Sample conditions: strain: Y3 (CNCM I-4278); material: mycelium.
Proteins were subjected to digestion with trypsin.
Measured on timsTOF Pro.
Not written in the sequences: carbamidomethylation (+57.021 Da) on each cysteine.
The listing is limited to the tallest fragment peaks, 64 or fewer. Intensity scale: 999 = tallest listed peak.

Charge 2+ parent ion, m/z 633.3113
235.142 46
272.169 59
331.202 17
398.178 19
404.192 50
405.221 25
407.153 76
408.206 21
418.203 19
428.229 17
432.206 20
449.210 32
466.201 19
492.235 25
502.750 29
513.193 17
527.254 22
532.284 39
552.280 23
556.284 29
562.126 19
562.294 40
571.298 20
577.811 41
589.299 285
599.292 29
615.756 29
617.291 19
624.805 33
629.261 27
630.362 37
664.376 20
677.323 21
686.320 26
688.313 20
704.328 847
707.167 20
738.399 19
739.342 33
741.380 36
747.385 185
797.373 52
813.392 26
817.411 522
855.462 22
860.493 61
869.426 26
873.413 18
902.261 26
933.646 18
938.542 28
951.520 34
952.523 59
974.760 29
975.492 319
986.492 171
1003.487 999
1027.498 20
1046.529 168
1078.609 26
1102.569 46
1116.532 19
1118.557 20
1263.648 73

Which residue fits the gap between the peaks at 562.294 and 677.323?
Gap 115.029: aspartate (D), residue mass 115.027.

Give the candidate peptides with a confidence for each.
1) YVWIDGSNGVR (99%)

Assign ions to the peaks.
331.202 is y3 | 532.284 is y5 | 589.299 is y6 | 704.328 is y7 | 817.411 is y8 | 1003.487 is y9 | 1102.569 is y10 | 449.210 is b3 | 562.294 is b4 | 677.323 is b5 | 428.229 is y4-NH3 | 571.298 is y6-H2O | 686.320 is y7-H2O | 235.142 is a2 | 624.805 is p-NH3^2